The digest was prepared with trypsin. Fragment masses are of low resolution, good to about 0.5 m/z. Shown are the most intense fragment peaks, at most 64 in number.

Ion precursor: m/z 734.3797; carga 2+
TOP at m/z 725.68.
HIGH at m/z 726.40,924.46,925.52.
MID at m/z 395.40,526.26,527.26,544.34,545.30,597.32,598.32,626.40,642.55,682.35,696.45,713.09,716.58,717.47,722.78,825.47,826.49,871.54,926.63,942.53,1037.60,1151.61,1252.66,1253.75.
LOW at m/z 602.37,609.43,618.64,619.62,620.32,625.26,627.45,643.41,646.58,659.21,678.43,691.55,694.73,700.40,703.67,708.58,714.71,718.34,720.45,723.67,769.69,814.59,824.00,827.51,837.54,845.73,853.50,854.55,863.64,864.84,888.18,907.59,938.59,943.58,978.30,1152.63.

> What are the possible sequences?
TNTNIVEVAMFTK
Reliability: 99%

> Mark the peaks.
y3 at 395.40 | y5 at 597.32 | y6 at 696.45 | y7 at 825.47 | y8 at 924.46 | y9 at 1037.60 | y10 at 1151.61 | y11 at 1252.66 | b5 at 544.34 | b6 at 643.41 | b8 at 871.54 | b9 at 942.53 | y6-H2O at 678.43 | b6-H2O at 625.26 | b6-NH3 at 626.40 | b8-H2O at 853.50 | y4 or b5-H2O at 526.26 | p-H2O 2+ at 725.68 | b5 13C at 545.30 | y5 13C at 598.32 | y7 13C at 826.49 | b9 13C at 943.58 | y10 13C at 1152.63 | y11 13C at 1253.75